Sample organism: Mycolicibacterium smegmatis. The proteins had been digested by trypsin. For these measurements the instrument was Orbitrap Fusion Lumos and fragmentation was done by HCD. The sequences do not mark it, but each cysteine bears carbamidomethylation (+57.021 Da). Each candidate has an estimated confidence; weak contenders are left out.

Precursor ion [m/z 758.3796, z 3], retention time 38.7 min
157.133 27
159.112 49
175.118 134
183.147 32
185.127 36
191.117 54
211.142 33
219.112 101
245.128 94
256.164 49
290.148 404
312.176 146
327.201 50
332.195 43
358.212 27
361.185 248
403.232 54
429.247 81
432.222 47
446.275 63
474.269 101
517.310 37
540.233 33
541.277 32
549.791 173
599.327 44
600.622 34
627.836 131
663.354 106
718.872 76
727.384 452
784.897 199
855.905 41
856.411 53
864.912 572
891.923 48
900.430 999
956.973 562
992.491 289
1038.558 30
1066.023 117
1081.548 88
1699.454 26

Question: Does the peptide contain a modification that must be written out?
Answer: No.

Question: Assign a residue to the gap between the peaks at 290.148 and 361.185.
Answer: The residue mass of alanine (A) is 71.037, which matches the gap of 71.037.

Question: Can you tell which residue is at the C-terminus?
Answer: R (arginine).

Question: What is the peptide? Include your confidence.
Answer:
1. AAFALACDQAGVPLQRYEHR | 99%

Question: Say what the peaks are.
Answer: 157.133 internal-AL-28; 175.118 y(1); 183.147 internal-PL-28; 185.127 internal-AL; 191.117 internal-AF-28; 211.142 internal-PL; 219.112 internal-AF; 256.164 internal-ALA; 290.148 b(3); 312.176 y(2); 332.195 internal-FAL; 361.185 b(4); 403.232 internal-AFAL; 446.275 a(5); 474.269 b(5); 541.277 y(8)-17(2+); 549.791 y(8)(2+); 599.327 y(9)(2+); 627.836 y(10)(2+); 663.354 y(11)(2+); 718.872 y(12)-17(2+); 727.384 y(12)(2+); 784.897 y(13)(2+); 855.905 y(14)-18(2+); 856.411 y(14)-18(2+) isotope; 864.912 y(14)(2+); 891.923 y(15)-17(2+); 900.430 y(15)(2+); 956.973 y(16)(2+); 992.491 y(17)(2+); 1066.023 y(18)(2+); 1081.548 y(8)-17

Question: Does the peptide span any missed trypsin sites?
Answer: 1, namely after R16.

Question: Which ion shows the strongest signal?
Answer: m/z 900.430, ion y(15)(2+), the last 15 residues (ACDQAGVPLQRYEHR), charge 2+.

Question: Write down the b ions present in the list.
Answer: b3, b4 and b5.